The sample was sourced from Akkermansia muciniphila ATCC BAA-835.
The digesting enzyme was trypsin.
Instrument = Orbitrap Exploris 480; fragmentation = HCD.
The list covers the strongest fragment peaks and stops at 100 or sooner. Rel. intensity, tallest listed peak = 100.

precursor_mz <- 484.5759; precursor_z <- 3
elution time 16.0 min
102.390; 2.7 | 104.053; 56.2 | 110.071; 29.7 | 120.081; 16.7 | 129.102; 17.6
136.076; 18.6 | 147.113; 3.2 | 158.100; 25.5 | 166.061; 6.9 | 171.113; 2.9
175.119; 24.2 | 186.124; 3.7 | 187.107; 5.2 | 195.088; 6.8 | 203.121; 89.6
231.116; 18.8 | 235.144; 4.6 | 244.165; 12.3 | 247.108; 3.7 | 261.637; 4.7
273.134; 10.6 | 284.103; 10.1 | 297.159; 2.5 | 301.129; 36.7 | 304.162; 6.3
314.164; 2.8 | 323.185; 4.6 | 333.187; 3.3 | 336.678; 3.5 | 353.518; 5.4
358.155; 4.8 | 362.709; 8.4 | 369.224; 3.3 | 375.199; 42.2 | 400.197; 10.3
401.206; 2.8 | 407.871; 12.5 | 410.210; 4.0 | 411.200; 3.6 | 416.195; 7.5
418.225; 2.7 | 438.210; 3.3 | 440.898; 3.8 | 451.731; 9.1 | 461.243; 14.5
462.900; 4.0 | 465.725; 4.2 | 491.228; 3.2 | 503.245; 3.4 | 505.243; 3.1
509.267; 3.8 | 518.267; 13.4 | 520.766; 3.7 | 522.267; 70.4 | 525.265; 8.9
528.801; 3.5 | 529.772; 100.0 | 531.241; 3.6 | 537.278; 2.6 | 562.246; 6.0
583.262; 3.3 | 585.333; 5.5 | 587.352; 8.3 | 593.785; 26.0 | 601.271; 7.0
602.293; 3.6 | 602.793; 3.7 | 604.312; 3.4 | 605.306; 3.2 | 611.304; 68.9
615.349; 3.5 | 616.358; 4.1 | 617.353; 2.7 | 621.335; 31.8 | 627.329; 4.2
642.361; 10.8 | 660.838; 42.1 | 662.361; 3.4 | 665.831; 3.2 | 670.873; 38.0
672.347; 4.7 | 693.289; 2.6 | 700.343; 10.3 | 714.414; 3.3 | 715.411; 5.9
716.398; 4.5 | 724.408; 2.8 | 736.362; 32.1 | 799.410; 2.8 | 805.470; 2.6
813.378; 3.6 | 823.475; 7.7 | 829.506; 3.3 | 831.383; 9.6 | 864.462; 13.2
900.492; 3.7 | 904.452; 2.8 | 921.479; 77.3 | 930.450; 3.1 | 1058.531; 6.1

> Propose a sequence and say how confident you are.
MVYHGKDVFAER
How sure: 0.99
Alternative assignments: none close

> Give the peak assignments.
529.77  y9++
203.12  a2
921.48  y8
522.27  y4
611.30  y10++
104.05  imm M
375.20  y3
660.84  y11++
301.13  int. YH
736.36  y6
621.34  y5
110.07  imm H
175.12  y1
231.12  b2
136.08  imm Y
120.08  imm F
461.24  y8++
864.46  y7
407.87  y10+++
273.13  int. YH-CO
400.20  int. VYH
831.38  b7
416.20  b7++
195.09  int. HG
304.16  y2
1058.53  y9
353.52  y9+++
261.64  y4++
323.19  int. HGK
465.73  b8++
440.90  y11+++
520.77  y9-H2O++
602.79  y10-NH3++
186.12  int. GK
602.29  y10-H2O++
531.24  b4
813.38  b7-H2O
503.25  a4
604.31  y5-NH3
438.21  int. HGKD
930.45  b8
505.24  y4-NH3
904.45  y8-NH3
Probably co-isolated: LGNIRPATIGQASR, charge 3, m/z 485.28; its peaks: b2 171.11, y3 333.19, y5 518.27, b8 823.48, y9 900.49